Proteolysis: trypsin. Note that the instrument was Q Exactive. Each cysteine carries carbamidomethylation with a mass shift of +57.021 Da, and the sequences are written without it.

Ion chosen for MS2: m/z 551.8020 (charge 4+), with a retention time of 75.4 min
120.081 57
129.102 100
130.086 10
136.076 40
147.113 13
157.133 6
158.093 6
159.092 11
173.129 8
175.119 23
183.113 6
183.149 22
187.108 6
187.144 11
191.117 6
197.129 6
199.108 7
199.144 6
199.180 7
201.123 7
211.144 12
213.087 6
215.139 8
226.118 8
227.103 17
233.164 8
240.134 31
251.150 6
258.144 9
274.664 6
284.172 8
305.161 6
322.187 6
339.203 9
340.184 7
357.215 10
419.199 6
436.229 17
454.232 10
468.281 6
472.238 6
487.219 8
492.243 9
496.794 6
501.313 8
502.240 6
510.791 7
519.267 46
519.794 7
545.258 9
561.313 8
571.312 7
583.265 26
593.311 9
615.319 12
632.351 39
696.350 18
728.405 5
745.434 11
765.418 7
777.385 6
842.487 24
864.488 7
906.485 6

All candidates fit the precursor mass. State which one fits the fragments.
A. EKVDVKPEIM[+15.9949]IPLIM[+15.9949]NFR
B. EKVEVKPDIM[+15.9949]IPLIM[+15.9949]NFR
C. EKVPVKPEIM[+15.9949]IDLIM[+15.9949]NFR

Answer A: EKVDVKPEIM[+15.9949]IPLIM[+15.9949]NFR. b and y ions matched in the spectrum: 12 for A, 10 for B and 8 for C.

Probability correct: 0.99
Annotation:
imm(F) 120.081
y1-NH3 158.093
y1 175.119
b2-H2O 240.134
b2 258.144
y2-NH3 305.161
y2 322.187
b3-H2O 339.203
b3-NH3 340.184
b3 357.215
y3-NH3 419.199
y3 436.229
b4-H2O 454.232
internal KPEI 468.281
b4 472.238
internal PEIM[+15.9949] 487.219
b9-H2O 2+ 510.791
y4-CH4SO 519.267
b9 2+ 519.794
b5 571.312
y4 583.265
b10 2+ 593.311
y5-CH4SO 632.351
y5 696.350
y6-CH4SO 745.434
y7-CH4SO 842.487
y7 906.485